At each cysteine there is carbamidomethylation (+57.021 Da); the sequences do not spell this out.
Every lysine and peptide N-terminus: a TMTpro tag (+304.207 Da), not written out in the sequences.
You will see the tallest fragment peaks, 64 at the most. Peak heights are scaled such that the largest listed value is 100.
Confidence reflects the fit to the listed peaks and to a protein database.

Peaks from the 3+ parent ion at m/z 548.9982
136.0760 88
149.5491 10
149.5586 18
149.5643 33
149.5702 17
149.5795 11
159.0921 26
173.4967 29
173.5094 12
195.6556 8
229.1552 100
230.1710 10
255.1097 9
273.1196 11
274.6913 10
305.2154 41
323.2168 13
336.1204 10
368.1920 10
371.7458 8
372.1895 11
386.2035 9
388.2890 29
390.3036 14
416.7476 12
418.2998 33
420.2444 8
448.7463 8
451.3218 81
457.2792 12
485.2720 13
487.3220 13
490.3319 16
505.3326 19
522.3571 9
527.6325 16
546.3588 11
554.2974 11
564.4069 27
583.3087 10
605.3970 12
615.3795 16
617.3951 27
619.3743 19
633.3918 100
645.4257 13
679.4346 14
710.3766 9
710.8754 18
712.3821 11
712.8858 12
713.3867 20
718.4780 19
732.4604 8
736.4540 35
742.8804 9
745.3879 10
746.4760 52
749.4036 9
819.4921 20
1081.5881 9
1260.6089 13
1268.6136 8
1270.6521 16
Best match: ISQLYGDLK 0.99
Mods: only the fixed ones | Molecular formula: C63[13C]14H127N13[15N]4O21 | Monoisotopic mass: 1643.9744 Da | Mass error: -1.0 ppm | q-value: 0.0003 | Protein match: Succinate dehydrogenase [ubiquinone] flavoprotein subunit, mitochondrial (Sdha, Q8K2B3) | Residues: 539-547 | Taxon: Mus musculus | Order not fixed by the main ion series: none
Fragment annotation: 136.0760 is Y immonium | 305.2154 is tag ion | 336.1204 is int(YGD) | 390.3036 is a(1) | 418.2998 is b(1) | 451.3218 is y(1) | 487.3220 is b(2)-H2O | 505.3326 is b(2) | 564.4069 is y(2) | 605.3970 is a(3) | 615.3795 is b(3)-H2O | 633.3918 is b(3) | 679.4346 is y(3) | 718.4780 is a(4) | 736.4540 is y(4) | 746.4760 is b(4) | 1081.5881 is b(7)

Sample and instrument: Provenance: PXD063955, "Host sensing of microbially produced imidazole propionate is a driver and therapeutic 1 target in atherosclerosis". The sample was obtained from Mus musculus. The sample was digested using trypsin. Instrument = Orbitrap Fusion; fragmentation = HCD.